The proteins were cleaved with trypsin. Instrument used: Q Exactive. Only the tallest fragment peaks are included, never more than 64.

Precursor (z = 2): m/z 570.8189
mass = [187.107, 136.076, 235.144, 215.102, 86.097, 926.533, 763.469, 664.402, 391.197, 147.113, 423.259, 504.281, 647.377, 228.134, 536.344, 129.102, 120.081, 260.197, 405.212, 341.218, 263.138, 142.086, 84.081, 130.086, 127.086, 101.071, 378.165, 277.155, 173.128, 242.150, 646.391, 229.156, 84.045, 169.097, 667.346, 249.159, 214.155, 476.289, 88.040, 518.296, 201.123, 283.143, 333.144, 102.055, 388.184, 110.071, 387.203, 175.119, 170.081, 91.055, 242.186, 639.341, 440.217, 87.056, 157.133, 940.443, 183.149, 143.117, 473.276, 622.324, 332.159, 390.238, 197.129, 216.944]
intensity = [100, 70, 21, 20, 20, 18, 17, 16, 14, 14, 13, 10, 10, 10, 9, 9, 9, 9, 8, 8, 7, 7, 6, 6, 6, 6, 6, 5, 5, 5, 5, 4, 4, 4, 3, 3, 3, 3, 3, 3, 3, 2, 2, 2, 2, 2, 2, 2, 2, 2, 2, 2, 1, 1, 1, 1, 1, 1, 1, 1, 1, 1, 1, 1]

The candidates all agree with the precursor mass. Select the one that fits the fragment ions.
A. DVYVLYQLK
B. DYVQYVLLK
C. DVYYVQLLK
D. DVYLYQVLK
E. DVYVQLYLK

It's E: DVYVQLYLK.

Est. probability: 0.99
Fragment ions: 84.045 [Imm-Q-17] | 84.081 [Imm-K-17] | 86.097 [Imm-L/I] | 88.040 [a1] | 101.071 [Imm-Q] | 129.102 [y1-18] | 130.086 [y1-17] | 136.076 [Imm-Y] | 147.113 [y1] | 187.107 [a2] | 214.155 [internal QL-28] | 215.102 [b2] | 228.134 [internal VQ] | 235.144 [internal VY-28] | 242.150 [internal QL] | 242.186 [y2-18] | 249.159 [internal LY-28] | 260.197 [y2] | 263.138 [internal VY] | 277.155 [internal LY] | 341.218 [internal VQL] | 378.165 [b3] | 390.238 [internal LYL] | 391.197 [internal YVQ] | 405.212 [internal QLY] | 423.259 [y3] | 504.281 [internal YVQL] | 518.296 [internal QLYL] | 536.344 [y4] | 647.377 [y5-17] | 664.402 [y5] | 763.469 [y6] | 926.533 [y7]